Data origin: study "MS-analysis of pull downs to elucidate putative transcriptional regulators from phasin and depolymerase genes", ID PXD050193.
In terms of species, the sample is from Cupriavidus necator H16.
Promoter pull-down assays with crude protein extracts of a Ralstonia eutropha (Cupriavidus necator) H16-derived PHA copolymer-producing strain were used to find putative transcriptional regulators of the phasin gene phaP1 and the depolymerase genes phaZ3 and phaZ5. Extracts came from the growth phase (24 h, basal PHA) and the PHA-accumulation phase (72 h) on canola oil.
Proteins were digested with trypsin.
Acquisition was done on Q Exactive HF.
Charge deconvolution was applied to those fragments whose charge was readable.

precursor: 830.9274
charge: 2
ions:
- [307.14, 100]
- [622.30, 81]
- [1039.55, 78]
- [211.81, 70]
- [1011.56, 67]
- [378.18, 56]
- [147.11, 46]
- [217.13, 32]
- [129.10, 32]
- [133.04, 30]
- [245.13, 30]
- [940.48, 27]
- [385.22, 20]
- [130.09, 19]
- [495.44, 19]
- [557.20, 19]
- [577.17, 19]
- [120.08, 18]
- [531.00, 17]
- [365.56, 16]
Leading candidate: RLDQEQGLVPFAC[+57.0215]K
ID confidence: 0.90
Other contenders: none in contention
Mods: carbamidomethylation on C13
Molecular formula: C72H117N21O22S
Mass error: -0.0 ppm
Matched intensity: 80%
Observed mass: 1659.840 Da
Order not fixed by the main ion series: R1-D3, Q4-L8, P10-F11
Fragment annotation: 147.11: y1, 307.14: y2, 378.18: y3, 622.30: y5, 385.22: b3, 940.48: b8, 1039.55: b9, 129.10: y1-H2O, 130.09: y1-NH3, 1011.56: a9, 217.13: internal-PF-CO, 245.13: internal-PF, 120.08: immonium F, 133.04: immonium C(cam)